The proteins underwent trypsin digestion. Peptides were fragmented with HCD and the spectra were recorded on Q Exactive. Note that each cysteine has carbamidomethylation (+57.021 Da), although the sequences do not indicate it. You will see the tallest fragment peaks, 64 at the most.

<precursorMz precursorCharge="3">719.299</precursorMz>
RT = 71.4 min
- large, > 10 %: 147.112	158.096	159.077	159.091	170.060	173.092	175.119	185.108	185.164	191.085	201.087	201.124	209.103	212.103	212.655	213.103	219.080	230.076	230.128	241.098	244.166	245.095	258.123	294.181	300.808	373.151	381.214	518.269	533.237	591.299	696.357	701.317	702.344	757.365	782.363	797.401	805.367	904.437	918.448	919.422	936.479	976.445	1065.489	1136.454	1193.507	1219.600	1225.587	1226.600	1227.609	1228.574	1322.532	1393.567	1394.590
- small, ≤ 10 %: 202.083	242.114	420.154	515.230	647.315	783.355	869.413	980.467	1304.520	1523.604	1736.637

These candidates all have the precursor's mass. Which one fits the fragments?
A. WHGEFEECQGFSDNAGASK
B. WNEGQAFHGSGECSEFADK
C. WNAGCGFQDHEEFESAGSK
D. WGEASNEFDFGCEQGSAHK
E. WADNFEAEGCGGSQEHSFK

E, sequence WADNFEAEGCGGSQEHSFK.

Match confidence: 0.99
Assigned peaks:
147.112: y(1)
159.091: immonium W
202.083: GGS internal
230.128: a(2)
258.123: b(2)
294.181: y(2)
373.151: b(3)
381.214: y(3)
518.269: y(4)
647.315: y(5)
757.365: y(6)-H2O
919.422: y(8)
976.445: y(9)
1193.507: y(11)
1304.520: y(12)-H2O
1322.532: y(12)
1393.567: y(13)